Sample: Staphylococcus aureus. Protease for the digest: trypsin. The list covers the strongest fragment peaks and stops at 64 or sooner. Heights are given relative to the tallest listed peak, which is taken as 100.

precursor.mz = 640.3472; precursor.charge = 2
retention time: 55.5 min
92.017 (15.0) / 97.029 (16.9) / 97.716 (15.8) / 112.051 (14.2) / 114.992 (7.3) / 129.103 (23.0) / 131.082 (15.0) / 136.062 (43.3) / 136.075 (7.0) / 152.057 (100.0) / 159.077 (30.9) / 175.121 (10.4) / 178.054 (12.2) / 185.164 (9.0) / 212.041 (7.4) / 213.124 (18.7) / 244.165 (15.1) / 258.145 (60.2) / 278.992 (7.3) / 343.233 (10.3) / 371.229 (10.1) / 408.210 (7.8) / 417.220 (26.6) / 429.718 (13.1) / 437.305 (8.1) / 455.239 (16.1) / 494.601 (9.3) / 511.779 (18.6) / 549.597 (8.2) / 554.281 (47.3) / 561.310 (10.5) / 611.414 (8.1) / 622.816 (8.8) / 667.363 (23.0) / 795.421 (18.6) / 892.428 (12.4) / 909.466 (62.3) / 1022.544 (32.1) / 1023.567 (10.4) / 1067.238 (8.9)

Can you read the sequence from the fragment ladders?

The precursor m/z of 640.3472 at charge 2+ translates to a neutral mass of 1278.680 Da.

y ions, from the C-terminus, starting at water plus a proton (19.018):
y1 175.121: +156.103 = R
y3 417.220: +242.099 = a mass that would fit N + Q
y4 554.281: +137.061 = H
y5 667.363: +113.082 = L/I
y6 795.421: +128.058 = Q
y7 909.466: +114.045 = N
y8 1022.544: +113.078 = L/I
MH+ - last y ion: 257.14 = a mass that would fit E + K, or R + T

b series (read from the N-terminus; start 1.007, a proton):
b2 159.077: +158.070 = a mass that would fit A + S, or G + T
b3 258.145: +99.068 = V
b4 371.229: +113.084 = L/I

From these steps alone: (158.070 Da)VLNQLH(242.099 Da)R. L is written for L/I.

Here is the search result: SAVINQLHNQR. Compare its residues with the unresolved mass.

158.070 Da is SA, whose residues add up to 158.069.
242.099 Da is NQ, whose residues add up to 242.102.
Total: 1278.679 Da calculated, 1278.680 Da from the precursor.

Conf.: 0.99
Assigned peaks:
ion	m/z
a_2+	131.082
b_2+	159.077
y_1+	175.121
b_3+	258.145
a_4+	343.233
b_4+	371.229
y_3+	417.220
y_7++	455.239
y_8++	511.779
y_4+	554.281
y_9++	561.310
y_5+	667.363
y_6+	795.421
y_7-NH3+	892.428
y_7+	909.466
y_8+	1022.544